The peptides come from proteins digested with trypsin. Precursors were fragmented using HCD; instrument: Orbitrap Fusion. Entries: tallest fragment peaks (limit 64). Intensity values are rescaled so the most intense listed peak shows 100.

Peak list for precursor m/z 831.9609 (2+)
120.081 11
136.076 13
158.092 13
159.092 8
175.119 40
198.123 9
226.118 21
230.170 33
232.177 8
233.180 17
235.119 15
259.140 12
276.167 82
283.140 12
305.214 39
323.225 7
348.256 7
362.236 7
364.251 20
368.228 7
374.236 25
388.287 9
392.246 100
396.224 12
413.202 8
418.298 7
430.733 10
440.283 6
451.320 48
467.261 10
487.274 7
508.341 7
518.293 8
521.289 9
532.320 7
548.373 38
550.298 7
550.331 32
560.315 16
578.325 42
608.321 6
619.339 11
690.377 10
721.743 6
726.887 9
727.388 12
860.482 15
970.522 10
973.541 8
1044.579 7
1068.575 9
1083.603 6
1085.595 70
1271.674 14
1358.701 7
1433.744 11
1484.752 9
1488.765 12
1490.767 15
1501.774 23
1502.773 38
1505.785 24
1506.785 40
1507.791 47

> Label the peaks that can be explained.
{"158.092": "y1-NH3", "159.092": "Imm-W", "175.119": "y1", "198.123": "int. PQ-CO", "226.118": "int. PQ", "259.140": "y2-NH3", "276.167": "y2", "283.140": "int. PQG", "305.214": "cleaved tag", "364.251": "a1", "392.246": "b1", "396.224": "int. PQGL", "467.261": "int. PQGLA", "518.293": "y4", "550.331": "a2", "560.315": "b2-H2O", "578.325": "b2", "619.339": "y5", "690.377": "y6", "860.482": "y8", "970.522": "y9-H2O", "973.541": "b6", "1044.579": "b7", "1068.575": "y10-NH3", "1085.595": "y10", "1271.674": "y11"}

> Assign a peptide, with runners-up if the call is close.
* [+304.2071]-SWPQGLATLETR: near certain, 99%

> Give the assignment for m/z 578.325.
m/z 578.325 = b2; the first 2 residues (SW), charge 1+.

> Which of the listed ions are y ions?
y1, y2, y4, y5, y6, y8, y10 and y11.

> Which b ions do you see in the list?
b1, b2, b6 and b7.

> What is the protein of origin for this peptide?
E3 ubiquitin-protein ligase NRDP1 (Rnf41, G3V930), residues 254 to 265.